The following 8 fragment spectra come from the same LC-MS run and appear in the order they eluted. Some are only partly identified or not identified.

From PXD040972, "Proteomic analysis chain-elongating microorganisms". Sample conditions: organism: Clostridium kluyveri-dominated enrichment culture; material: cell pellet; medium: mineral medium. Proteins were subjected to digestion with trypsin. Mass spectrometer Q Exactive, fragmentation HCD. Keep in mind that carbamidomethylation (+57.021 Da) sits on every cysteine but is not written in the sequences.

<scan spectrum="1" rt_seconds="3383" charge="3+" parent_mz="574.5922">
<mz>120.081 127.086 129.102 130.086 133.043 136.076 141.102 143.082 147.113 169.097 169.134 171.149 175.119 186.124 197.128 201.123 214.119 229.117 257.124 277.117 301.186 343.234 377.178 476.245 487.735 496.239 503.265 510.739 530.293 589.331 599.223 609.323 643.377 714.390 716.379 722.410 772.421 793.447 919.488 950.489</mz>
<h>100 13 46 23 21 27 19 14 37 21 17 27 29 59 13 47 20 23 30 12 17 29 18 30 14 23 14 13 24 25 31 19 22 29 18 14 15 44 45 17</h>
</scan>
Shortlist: {"HCTEAFCVNVCPVK via the M+1 peak": 0.90}
Annotated peaks: {"120.081": "immonium F", "129.102": "y1-H2O", "130.086": "y1-NH3", "133.043": "immonium C(cam)", "147.113": "y1", "343.234": "y3", "503.265": "y4", "599.223": "b5", "716.379": "y6"}

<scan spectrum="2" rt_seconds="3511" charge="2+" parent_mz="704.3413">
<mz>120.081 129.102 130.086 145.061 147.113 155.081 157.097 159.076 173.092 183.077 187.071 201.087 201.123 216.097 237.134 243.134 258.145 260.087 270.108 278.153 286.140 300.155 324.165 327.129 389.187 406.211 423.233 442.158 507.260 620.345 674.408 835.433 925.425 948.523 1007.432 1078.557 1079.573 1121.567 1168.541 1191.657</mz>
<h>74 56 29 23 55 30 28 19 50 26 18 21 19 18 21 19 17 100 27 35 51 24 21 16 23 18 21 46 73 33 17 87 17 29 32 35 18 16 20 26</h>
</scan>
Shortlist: {"EASGDISQITQMK": 0.75}
Annotated peaks: {"129.102": "y1-H2O", "130.086": "y1-NH3", "145.061": "internal SG", "147.113": "y1", "159.076": "internal AS", "173.092": "a2", "183.077": "b2-H2O", "201.087": "b2", "201.123": "internal IS", "216.097": "internal SQ", "260.087": "internal SGD", "270.108": "b3-H2O", "278.153": "y2", "286.140": "internal GDI", "327.129": "b4-H2O", "389.187": "y3-NH3", "406.211": "y3", "442.158": "b5-H2O", "507.260": "y4", "620.345": "y5", "835.433": "y7", "948.523": "y8"}

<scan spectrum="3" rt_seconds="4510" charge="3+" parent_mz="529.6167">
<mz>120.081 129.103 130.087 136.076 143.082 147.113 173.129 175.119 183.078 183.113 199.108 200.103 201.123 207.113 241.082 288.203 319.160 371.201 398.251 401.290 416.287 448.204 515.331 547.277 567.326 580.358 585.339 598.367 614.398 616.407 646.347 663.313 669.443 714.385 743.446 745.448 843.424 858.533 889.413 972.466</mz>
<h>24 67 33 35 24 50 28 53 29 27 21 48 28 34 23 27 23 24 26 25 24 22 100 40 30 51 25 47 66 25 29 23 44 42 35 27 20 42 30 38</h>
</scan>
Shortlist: {"MGDKNPLAIVVEGDK via the M+1 peak": 0.90}
Annotated peaks: {"129.103": "y1-H2O", "130.087": "y1-NH3", "147.113": "y1", "319.160": "y3", "448.204": "y4", "547.277": "y5", "646.347": "y6"}

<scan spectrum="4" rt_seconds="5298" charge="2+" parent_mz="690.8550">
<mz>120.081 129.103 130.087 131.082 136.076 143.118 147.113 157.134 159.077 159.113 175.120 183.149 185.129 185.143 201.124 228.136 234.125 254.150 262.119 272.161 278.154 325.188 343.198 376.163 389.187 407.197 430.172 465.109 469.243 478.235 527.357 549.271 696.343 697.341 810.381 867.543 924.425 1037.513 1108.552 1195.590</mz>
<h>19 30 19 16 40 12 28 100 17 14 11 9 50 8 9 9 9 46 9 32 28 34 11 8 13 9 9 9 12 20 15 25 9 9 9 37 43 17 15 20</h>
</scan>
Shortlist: {"ALSAINNFAAEMK via the M+1 peak": 0.99}
Annotated peaks: {"120.081": "immonium F", "129.103": "y1-H2O", "130.087": "y1-NH3", "131.082": "internal SA-CO", "147.113": "y1", "157.134": "a2", "159.077": "internal SA", "185.129": "b2", "201.124": "internal LS", "228.136": "internal IN", "234.125": "internal NF-CO", "254.150": "b3-H2O", "262.119": "internal NF", "272.161": "b3", "278.154": "y2", "325.188": "b4-H2O", "343.198": "b4", "376.163": "internal NNF", "389.187": "y3-H2O", "407.197": "y3", "478.235": "y4", "549.271": "y5", "696.343": "y6", "697.341": "y6 M+1", "810.381": "y7", "924.425": "y8", "1037.513": "y9", "1108.552": "y10", "1195.590": "y11"}

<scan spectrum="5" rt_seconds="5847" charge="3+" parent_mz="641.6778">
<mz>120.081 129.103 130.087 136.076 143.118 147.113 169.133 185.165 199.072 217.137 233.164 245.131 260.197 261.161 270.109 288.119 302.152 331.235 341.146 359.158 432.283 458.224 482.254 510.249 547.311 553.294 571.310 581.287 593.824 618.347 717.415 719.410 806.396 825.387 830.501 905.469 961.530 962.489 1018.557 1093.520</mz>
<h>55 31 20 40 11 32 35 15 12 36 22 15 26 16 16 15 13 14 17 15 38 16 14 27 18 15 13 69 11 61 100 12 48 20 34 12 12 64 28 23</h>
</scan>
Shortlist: {"GIMHAAPAGVGMIVADTALK": 0.99}
Annotated peaks: {"129.103": "y1-H2O", "130.087": "y1-NH3", "143.118": "a2", "147.113": "y1", "217.137": "internal IM-CO", "245.131": "internal IM", "260.197": "y2", "270.109": "internal ADT-H2O", "288.119": "internal ADT", "302.152": "b3", "331.235": "y3", "359.158": "internal ADTA", "432.283": "y4", "482.254": "a5", "510.249": "b5", "547.311": "y5", "553.294": "a6", "581.287": "b6", "618.347": "y6", "717.415": "y7", "806.396": "b9", "830.501": "y8", "905.469": "b10", "961.530": "y9", "962.489": "b11", "1018.557": "y10", "1093.520": "b12"}

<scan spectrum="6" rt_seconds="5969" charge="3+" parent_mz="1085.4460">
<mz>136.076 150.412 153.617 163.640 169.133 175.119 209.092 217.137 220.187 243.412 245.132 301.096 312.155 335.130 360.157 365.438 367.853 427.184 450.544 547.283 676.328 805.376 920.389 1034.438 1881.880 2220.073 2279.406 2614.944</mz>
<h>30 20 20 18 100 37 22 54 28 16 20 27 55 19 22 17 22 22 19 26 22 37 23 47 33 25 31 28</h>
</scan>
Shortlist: {"IMDPVDIDDDYKNEDDYYNDEEGSIDR via the M+1 peak": 0.80, "IMDPVDIDDDYKN(deam)EDDYYNDEEGSIDR": 0.05}
The extra dalton could be deamidation or an isotope peak.
Annotated peaks for the leading candidate: {"136.076": "immonium Y", "175.119": "y1", "217.137": "a2", "245.132": "b2", "312.155": "internal DPV", "360.157": "b3", "427.184": "internal DPVD", "547.283": "y5", "676.328": "y6", "805.376": "y7", "920.389": "y8", "1034.438": "y9"}

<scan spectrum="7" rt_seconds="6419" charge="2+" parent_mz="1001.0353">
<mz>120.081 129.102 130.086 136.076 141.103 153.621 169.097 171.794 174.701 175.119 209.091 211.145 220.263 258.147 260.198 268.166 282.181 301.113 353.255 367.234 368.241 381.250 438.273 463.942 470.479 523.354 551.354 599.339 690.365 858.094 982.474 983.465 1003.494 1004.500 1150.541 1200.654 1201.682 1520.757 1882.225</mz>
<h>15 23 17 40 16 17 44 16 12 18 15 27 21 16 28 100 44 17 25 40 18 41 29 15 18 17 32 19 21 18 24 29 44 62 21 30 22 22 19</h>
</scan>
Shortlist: {"LPAVVALN(deam)AFPTDTEAELK via the M+1 peak": 0.90}
Annotated peaks: {"120.081": "immonium F", "129.102": "y1-H2O", "130.086": "y1-NH3", "211.145": "b2", "260.198": "y2", "268.166": "internal PAV", "282.181": "b3", "353.255": "a4", "367.234": "internal PAVV", "381.250": "b4", "438.273": "internal PAVVA", "551.354": "b6", "690.365": "y6", "1003.494": "y9", "1004.500": "y9 M+1", "1520.757": "y14"}

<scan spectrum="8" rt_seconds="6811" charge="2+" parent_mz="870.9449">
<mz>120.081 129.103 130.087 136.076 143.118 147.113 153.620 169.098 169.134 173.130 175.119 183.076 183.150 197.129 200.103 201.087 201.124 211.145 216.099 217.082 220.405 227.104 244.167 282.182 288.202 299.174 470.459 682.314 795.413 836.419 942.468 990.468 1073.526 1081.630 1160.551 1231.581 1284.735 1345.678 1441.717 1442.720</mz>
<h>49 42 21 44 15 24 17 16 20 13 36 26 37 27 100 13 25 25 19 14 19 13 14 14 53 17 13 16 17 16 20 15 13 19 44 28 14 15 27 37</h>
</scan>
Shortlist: {"AQVPLSAMFGYATDLR via the M+1 peak": 0.95}
Annotated peaks: {"120.081": "immonium F", "136.076": "immonium Y", "169.134": "internal VP-CO", "173.130": "internal LS-CO", "175.119": "y1", "183.076": "b2-NH3", "183.150": "internal PL-CO", "197.129": "internal VP", "200.103": "b2", "201.124": "internal LS", "211.145": "internal PL", "217.082": "internal TD", "288.202": "y2", "299.174": "b3", "795.413": "y7", "942.468": "y8", "1073.526": "y9", "1231.581": "y11", "1441.717": "y13", "1442.720": "y13 M+1"}